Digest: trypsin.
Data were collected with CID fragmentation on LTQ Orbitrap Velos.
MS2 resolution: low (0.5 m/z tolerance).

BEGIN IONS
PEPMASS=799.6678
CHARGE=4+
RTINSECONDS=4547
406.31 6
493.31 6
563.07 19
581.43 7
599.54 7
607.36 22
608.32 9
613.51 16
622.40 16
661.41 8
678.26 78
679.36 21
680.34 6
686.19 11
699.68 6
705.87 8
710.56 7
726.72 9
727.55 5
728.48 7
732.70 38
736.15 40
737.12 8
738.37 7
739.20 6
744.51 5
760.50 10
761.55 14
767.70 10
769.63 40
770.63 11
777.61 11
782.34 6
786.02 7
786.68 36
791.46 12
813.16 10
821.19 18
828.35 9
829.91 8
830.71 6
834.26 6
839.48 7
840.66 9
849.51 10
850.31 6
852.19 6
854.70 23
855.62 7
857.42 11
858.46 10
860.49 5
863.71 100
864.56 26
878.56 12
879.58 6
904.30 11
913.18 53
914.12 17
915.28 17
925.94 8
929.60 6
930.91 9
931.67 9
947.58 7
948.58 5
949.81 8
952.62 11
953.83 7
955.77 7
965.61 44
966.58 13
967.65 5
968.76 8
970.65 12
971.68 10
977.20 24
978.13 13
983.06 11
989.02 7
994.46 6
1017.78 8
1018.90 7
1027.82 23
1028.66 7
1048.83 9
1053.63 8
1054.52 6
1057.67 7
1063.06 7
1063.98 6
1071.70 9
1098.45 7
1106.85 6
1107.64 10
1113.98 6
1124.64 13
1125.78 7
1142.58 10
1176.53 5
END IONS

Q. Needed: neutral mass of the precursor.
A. Mass (neutral) 3194.642 Da, computed as (m/z − 1.00728) × 4.

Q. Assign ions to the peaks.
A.
| m/z | ion |
|---|---|
| 406.31 | y4+ |
| 493.31 | y5+ |
| 607.36 | y6+ |
| 678.26 | y7+ |
| 791.46 | y8+ |
| 878.56 | y9+ |
| 965.61 | y10+ |
| 769.63 | y16++ |
| 813.16 | y17++ |
| 863.71 | y18++ |
| 913.18 | y19++ |
| 977.20 | y20++ |
| 1027.82 | y21++ |
| 1063.06 | y22++ |
| 599.54 | b6+ |
| 728.48 | b7+ |
| 857.42 | b8+ |
| 970.65 | b9+ |
| 1071.70 | b10+ |
| 1142.58 | b11+ |
| 736.15 | b14++ |
| 786.68 | b15++ |
| 915.28 | b18++ |
| 661.41 | y7-NH3+ |
| 860.49 | y9-H2O+ |
| 947.58 | y10-H2O+ |
| 581.43 | b6-H2O+ |
| 839.48 | b8-H2O+ |
| 952.62 | b9-H2O+ |
| 1053.63 | b10-H2O+ |
| 1124.64 | b11-H2O+ |
| 821.19 | b16-H2O++ |
| 949.81 | b19-H2O++ |
| 608.32 | y6+ 13C |
| 679.36 | y7+ 13C |
| 879.58 | y9+ 13C |
| 966.58 | y10+ 13C |
| 1054.52 | b10-H2O+ 13C |
| 1125.78 | b11-H2O+ 13C |

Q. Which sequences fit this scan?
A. ITVATLEEITATQVTSGISDTVSSIANSSATK (99%)

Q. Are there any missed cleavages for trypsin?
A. No site was missed.